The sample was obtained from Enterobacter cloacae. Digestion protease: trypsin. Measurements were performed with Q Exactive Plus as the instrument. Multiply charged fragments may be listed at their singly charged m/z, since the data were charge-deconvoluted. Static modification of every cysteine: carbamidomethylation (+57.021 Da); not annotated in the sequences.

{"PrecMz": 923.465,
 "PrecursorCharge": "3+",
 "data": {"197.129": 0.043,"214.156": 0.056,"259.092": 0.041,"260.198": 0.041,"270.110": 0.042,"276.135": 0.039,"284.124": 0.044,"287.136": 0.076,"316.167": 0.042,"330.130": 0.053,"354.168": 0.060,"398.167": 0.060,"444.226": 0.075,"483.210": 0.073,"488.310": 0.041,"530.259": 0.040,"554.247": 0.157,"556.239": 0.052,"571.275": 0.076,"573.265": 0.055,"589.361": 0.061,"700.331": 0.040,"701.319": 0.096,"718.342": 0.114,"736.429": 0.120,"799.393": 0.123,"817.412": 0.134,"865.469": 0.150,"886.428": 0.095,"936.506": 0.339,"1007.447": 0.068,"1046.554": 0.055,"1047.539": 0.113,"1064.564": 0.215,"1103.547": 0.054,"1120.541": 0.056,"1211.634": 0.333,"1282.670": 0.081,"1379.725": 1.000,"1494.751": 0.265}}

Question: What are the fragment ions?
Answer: 1379.725 -> y12; 936.506 -> y8; 1211.634 -> y10; 1494.751 -> y13; 1064.564 -> y9; 554.247 -> b5-NH3; 865.469 -> y7; 817.412 -> b7; 736.429 -> y6; 718.342 -> b6; 1047.539 -> y9-NH3; 701.319 -> b6-NH3; 886.428 -> b8-H2O; 1282.670 -> y11; 287.136 -> K[Carbamyl]D internal; 571.275 -> b5; 444.226 -> PAFQ internal; 483.210 -> b4-NH3; 589.361 -> y5; 354.168 -> b3-NH3; 214.156 -> a2; 1046.554 -> y9-H2O; 1103.547 -> b10; 330.130 -> EEA internal; 284.124 -> DPA internal; 316.167 -> PAF internal; 488.310 -> y4; 260.198 -> y2; 259.092 -> EE internal; 700.331 -> b6-H2O; 276.135 -> FQ internal

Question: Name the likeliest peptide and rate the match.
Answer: QLEEAFVSAQK[Carbamyl]DPAFQAEFTDLLK (high)

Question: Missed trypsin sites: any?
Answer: Missed cleavages: none.

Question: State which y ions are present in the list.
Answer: y2, y4, y5, y6, y7, y8, y9, y10, y11, y12 and y13.

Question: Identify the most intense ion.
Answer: At m/z 1379.725: y12, corresponding to the last 12 residues (PAFQAEFTDLLK), charge 1+.

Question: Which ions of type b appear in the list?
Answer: b5, b6, b7 and b10.